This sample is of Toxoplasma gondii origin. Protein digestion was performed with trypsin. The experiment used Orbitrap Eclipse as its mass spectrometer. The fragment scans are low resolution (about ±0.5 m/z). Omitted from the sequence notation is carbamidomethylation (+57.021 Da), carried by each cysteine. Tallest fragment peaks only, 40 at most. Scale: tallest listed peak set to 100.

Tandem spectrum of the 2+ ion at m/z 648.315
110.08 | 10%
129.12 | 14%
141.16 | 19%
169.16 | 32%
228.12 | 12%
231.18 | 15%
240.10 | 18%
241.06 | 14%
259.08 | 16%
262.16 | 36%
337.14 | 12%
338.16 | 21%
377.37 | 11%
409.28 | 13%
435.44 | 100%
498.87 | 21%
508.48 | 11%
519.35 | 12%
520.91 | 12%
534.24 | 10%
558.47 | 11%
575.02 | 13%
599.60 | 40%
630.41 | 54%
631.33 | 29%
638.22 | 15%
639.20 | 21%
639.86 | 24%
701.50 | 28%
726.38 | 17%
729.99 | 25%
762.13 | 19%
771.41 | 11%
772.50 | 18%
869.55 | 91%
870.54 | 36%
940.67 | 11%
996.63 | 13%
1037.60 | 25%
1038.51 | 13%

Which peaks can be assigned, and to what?
231.18 -> a2, 259.08 -> b2, 262.16 -> y2, 338.16 -> b3-H2O, 377.37 -> y3, 409.28 -> b4-H2O, 435.44 -> y9++, 519.35 -> y11++, 575.02 -> y12-H2O++, 630.41 -> y6, 631.33 -> y6 M+1, 639.20 -> prec-H2O++, 701.50 -> y7, 772.50 -> y8, 869.55 -> y9, 870.54 -> y9 M+1, 940.67 -> y10, 1037.60 -> y11, 1038.51 -> y11 M+1

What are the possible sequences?
EEPAPAAPGVDSR (confidence 99%)